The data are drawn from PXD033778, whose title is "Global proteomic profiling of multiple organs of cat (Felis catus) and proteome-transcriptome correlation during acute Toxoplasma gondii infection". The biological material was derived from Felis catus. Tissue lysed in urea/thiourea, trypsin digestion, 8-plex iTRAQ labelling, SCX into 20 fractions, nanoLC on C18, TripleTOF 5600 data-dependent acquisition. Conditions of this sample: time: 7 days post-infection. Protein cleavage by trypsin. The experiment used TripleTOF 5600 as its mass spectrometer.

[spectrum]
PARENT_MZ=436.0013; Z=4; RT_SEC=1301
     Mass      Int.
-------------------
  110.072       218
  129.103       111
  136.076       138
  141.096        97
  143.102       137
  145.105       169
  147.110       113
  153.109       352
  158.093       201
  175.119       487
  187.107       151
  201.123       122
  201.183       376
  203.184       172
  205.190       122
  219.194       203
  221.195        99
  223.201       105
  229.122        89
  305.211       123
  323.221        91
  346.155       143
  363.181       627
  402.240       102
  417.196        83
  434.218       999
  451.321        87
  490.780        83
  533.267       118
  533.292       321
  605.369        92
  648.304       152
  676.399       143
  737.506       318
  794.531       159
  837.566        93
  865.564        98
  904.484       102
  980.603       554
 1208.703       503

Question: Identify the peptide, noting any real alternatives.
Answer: {"(itraq8)-K(itraq8)GADLDVAGMR": "99%"}

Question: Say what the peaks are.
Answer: y1 = 175.119, y3 = 363.181, y4 = 434.218, y5 = 533.292, y6 = 648.304, b1 = 737.506, b2 = 794.531, b3 = 865.564, b4 = 980.603, b6 = 1208.703, y1-NH3 = 158.093, y3-NH3 = 346.155, y4-NH3 = 417.196, a3 = 837.566, tag ion = 305.211

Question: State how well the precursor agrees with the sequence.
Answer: Using the theoretical m/z of 436.0026, one obtains an error of -3.0 ppm.

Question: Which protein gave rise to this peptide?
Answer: Caspase-1 (CASP1, Q9MZV6), residues 178 to 188 (shared; other genes: 1).

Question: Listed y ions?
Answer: y1, y3, y4, y5 and y6.